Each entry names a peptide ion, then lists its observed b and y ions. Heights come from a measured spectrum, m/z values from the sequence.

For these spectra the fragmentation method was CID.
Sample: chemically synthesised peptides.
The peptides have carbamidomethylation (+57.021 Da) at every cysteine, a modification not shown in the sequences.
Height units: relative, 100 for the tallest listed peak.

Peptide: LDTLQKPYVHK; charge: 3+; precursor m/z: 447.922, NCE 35
[147.113, 1%] y1;
[229.118, 37%] b2;
[322.182, 6%] y5(2+);
[330.166, 6%] b3;
[386.229, 6%] y6(2+);
[398.732, 3%] b7(2+);
[450.259, 3%] y7(2+);
[506.801, 21%] y8(2+);
[557.324, 100%] y9(2+);
[571.309, 4%] b5;
[598.327, 6%] b10(2+);
[614.838, 39%] y10(2+);
[643.356, 9%] y5

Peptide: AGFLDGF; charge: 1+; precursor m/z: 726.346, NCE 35
[223.108, 3%] y2;
[276.134, 24%] b3;
[338.135, 2%] y3;
[389.218, 21%] b4;
[451.219, 15%] y4;
[504.245, 82%] b5;
[561.267, 100%] b6;
[598.287, 15%] y5;
[655.309, 6%] y6

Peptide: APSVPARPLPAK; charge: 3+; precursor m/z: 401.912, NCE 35
[169.097, 21%] b2;
[340.198, 7%] b7(2+);
[355.198, 2%] b4;
[425.269, 57%] y8(2+);
[474.803, 10%] y9(2+);
[518.319, 100%] y10(2+);
[523.287, 2%] b6;
[529.311, 2%] b11(2+);
[566.846, 40%] y11(2+)

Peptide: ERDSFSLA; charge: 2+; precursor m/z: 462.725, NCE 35
[203.139, 9%] y2;
[286.151, 1%] b2;
[290.171, 3%] y3;
[361.659, 3%] b6(2+);
[418.201, 100%] b7(2+);
[437.239, 3%] y4;
[488.210, 2%] b4;
[635.278, 6%] b5;
[639.298, 2%] y6;
[722.310, 19%] b6;
[835.394, 11%] b7

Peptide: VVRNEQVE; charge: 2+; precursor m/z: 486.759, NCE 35
[148.060, 26%] y1;
[199.144, 8%] b2;
[247.129, 43%] y2;
[355.245, 19%] b3;
[363.698, 42%] b6(2+);
[375.187, 4%] y3;
[413.233, 93%] b7(2+);
[469.288, 18%] b4;
[598.331, 10%] b5;
[618.273, 6%] y5;
[726.389, 99%] b6;
[774.374, 22%] y6;
[825.458, 100%] b7

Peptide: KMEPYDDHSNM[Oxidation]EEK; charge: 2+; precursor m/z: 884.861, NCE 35
[276.155, 14%] y2;
[389.185, 41%] b3;
[552.233, 7%] y4;
[609.248, 7%] b10(2+);
[666.276, 28%] y5;
[682.766, 21%] b11(2+);
[690.772, 59%] y11(2+);
[747.287, 79%] b12(2+);
[753.308, 24%] y6;
[755.294, 28%] y12(2+);
[764.328, 79%] b6;
[811.809, 83%] b13(2+);
[820.814, 100%] y13(2+);
[890.367, 10%] y7;
[1005.394, 59%] y8;
[1103.446, 17%] b9;
[1120.421, 10%] y9;
[1217.489, 17%] b10;
[1380.537, 72%] y11;
[1493.567, 17%] b12;
[1509.580, 7%] y12;
[1640.620, 7%] y13

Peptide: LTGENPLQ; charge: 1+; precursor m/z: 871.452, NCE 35
[357.213, 59%] y3;
[471.256, 12%] y4;
[515.246, 25%] b5;
[612.299, 13%] b6;
[657.320, 35%] y6;
[725.383, 100%] b7;
[758.368, 5%] y7

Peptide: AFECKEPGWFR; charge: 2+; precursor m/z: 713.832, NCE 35
[219.113, 3%] b2;
[322.187, 4%] y2;
[348.155, 3%] b3;
[431.692, 8%] b7(2+);
[508.186, 7%] b4;
[540.258, 25%] y8(2+);
[565.288, 3%] y4;
[604.779, 14%] y9(2+);
[626.776, 1%] b10(2+);
[636.281, 7%] b5;
[662.341, 100%] y5;
[678.314, 11%] y10(2+);
[765.324, 34%] b6;
[791.383, 39%] y6;
[919.478, 16%] y7;
[1079.509, 12%] y8;
[1105.477, 4%] b9;
[1208.552, 5%] y9;
[1252.546, 3%] b10

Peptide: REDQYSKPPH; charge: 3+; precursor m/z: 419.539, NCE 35
[156.077, 59%] y1;
[239.642, 3%] y4(2+);
[253.130, 7%] y2;
[265.122, 3%] b4(2+);
[283.158, 10%] y5(2+);
[286.151, 5%] b2;
[346.654, 3%] b5(2+);
[350.182, 100%] y3;
[364.690, 15%] y6(2+);
[390.170, 8%] b6(2+);
[401.178, 100%] b3;
[428.719, 6%] y7(2+);
[454.217, 3%] b7(2+);
[478.277, 23%] y4;
[486.233, 4%] y8(2+);
[502.743, 15%] b8(2+);
[529.237, 87%] b4;
[550.754, 5%] y9(2+);
[551.270, 73%] b9(2+);
[565.309, 55%] y5;
[692.300, 24%] b5;
[728.373, 8%] y6;
[779.332, 31%] b6

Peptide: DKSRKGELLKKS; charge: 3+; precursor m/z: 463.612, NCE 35
[234.145, 6%] y2;
[244.129, 3%] b2;
[294.708, 1%] y5(2+);
[308.182, 3%] b5(2+);
[331.161, 1%] b3;
[336.693, 1%] b6(2+);
[362.240, 1%] y3;
[387.740, 3%] y7(2+);
[401.214, 10%] b7(2+);
[451.787, 100%] y8(2+);
[457.756, 94%] b8(2+);
[475.324, 1%] y4;
[487.262, 3%] b4;
[514.298, 9%] b9(2+);
[529.838, 3%] y9(2+);
[573.354, 25%] y10(2+);
[578.346, 43%] b10(2+);
[588.408, 13%] y5;
[615.357, 3%] b5;
[637.401, 3%] y11(2+);
[642.393, 31%] b11(2+);
[1027.589, 3%] b9